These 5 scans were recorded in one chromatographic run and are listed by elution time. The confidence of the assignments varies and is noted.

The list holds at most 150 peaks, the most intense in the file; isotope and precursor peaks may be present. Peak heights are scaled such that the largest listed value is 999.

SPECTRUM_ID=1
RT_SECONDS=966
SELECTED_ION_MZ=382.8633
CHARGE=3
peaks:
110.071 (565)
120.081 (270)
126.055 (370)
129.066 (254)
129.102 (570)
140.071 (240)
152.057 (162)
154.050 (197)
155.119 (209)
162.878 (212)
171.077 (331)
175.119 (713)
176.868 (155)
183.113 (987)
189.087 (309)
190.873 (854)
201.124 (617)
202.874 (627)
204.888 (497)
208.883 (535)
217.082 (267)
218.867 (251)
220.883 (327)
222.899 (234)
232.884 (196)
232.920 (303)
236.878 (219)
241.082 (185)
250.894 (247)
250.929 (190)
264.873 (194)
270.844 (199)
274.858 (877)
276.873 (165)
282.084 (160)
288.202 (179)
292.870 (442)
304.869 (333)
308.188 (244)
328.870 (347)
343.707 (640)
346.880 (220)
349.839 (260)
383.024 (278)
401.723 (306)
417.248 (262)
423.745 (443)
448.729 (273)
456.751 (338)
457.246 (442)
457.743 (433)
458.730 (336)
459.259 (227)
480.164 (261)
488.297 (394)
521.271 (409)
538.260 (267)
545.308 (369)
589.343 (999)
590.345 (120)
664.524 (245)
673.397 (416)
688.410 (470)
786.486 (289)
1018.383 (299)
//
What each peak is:
a2: 189.087
b2: 217.082
y2: 288.202
y6^2: 401.723
y3: 417.248
y7-H2O^2: 456.751
y7-NH3^2: 457.246
y8-H2O^2: 521.271
y4: 545.308
y5: 673.397
Proposed peptides:
1) SEQEKQERL, moderate
2) EQSEKQERL, very weak

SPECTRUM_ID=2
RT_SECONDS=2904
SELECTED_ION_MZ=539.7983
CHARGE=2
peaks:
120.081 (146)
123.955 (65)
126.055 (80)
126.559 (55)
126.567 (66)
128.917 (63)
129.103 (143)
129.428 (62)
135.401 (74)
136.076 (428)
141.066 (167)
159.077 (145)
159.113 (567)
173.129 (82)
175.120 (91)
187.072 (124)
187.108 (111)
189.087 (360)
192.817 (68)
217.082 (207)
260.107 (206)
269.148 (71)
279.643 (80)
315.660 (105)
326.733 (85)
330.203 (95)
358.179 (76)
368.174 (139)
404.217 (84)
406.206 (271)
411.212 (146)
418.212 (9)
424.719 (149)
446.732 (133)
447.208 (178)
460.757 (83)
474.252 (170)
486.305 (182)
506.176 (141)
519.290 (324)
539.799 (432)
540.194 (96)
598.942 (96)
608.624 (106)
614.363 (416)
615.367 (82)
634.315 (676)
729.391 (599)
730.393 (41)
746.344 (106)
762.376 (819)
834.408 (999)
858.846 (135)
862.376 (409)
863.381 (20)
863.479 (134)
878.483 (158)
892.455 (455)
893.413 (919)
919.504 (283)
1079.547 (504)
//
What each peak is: -
Proposed peptides: no reliable match

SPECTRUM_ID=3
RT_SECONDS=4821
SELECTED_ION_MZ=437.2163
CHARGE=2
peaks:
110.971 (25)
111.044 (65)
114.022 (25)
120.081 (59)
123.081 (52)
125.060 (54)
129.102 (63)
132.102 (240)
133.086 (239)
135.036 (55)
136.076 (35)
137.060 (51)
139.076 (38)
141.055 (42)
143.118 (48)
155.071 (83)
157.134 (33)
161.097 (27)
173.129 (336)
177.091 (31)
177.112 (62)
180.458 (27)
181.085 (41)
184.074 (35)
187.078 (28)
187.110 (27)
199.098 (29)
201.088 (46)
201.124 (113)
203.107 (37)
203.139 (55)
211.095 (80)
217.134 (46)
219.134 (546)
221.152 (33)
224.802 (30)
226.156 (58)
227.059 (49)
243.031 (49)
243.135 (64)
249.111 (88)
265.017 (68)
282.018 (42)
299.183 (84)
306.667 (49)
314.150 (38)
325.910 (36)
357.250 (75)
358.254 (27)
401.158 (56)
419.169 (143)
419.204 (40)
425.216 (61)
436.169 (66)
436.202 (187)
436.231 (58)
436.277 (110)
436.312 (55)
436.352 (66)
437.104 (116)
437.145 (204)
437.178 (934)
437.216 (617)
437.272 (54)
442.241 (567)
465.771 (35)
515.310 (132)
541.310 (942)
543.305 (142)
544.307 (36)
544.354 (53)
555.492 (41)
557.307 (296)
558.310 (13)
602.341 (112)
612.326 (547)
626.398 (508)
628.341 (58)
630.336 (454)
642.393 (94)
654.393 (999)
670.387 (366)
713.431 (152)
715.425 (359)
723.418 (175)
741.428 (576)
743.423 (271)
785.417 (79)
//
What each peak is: -
Proposed peptides: unassigned

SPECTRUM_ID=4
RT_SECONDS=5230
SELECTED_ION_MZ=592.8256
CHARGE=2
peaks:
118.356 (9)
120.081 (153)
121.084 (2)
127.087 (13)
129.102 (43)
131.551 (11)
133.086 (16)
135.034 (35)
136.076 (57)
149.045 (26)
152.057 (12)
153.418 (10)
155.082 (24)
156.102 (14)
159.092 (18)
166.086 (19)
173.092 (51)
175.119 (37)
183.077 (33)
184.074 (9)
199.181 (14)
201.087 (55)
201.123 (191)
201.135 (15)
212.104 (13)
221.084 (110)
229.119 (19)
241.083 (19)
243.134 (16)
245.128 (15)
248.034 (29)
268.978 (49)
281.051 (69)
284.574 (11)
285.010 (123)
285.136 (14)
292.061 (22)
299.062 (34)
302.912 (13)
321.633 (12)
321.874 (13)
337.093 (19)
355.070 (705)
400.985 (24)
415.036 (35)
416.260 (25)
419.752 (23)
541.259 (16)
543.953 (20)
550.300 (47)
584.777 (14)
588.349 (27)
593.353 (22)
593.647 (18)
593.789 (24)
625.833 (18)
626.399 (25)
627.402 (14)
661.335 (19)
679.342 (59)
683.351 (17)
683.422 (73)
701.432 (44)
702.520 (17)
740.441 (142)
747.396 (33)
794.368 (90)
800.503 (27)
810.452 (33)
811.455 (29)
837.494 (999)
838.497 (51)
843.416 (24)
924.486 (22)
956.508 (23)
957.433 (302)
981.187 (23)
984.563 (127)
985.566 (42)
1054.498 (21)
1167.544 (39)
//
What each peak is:
imm F: 120.081
imm F 13C: 121.084
a2: 173.092
y1: 175.119
b2-H2O: 183.077
b2: 201.087
int(PGG): 212.104
y4: 416.260
y6: 626.399
y6 13C: 627.402
y7: 683.422
y8: 740.441
y9: 837.494
y9 13C: 838.497
y10: 984.563
y10 13C: 985.566
Proposed peptides:
1) EAFPGGPLGALR, very strong
Modifications: none
Formula: C54H85N15O15
Error: +1.4 ppm

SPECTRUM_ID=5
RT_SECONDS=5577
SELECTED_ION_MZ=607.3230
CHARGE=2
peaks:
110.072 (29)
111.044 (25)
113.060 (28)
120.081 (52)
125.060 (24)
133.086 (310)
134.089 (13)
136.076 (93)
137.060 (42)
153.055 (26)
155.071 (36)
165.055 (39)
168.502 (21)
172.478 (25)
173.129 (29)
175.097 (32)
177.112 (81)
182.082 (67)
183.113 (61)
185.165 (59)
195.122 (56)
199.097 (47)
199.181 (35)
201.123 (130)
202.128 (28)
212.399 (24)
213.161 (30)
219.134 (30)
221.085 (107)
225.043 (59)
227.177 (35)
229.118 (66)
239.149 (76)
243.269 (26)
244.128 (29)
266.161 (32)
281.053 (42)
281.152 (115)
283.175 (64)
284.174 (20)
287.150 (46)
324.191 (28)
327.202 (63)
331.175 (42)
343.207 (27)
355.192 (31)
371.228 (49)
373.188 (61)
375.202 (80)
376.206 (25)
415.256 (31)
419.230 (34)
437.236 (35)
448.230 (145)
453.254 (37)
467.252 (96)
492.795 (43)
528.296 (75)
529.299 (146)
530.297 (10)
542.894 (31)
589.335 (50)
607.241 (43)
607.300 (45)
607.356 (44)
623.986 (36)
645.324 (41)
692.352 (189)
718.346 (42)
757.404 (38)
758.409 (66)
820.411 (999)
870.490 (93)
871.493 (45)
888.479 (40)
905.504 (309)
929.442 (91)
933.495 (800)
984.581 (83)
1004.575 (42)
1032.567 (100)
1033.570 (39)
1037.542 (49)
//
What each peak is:
imm F: 120.081
imm Y: 136.076
y1: 182.082
int(IV-CO): 185.165
int(IV): 213.161
y2: 281.152
int(PFQ): 373.188
b3: 448.230
b7^2: 467.252
b5: 692.352
b6: 820.411
a7: 905.504
b7: 933.495
a8: 1004.575
b8: 1032.567
b8 13C: 1033.570
Proposed peptides:
1) RQYPFQIVY, strong
Modifications: none
Formula: C59H84N14O14
Error: +1.9 ppm

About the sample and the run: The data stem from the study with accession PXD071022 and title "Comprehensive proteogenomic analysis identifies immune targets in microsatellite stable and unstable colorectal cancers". The sample comes from Homo sapiens. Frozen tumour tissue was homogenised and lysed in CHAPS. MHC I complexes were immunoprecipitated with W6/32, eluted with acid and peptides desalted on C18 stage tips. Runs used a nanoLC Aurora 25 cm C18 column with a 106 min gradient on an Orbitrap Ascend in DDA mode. The sample: material: primary tumor tissue (colon); clinical group: colorectal adenocarcinoma; extract: HLA class I peptides (W6/32 immunoprecipitation). No digest: the peptides were measured without adding a protease. The experiment used Orbitrap Ascend as its mass spectrometer.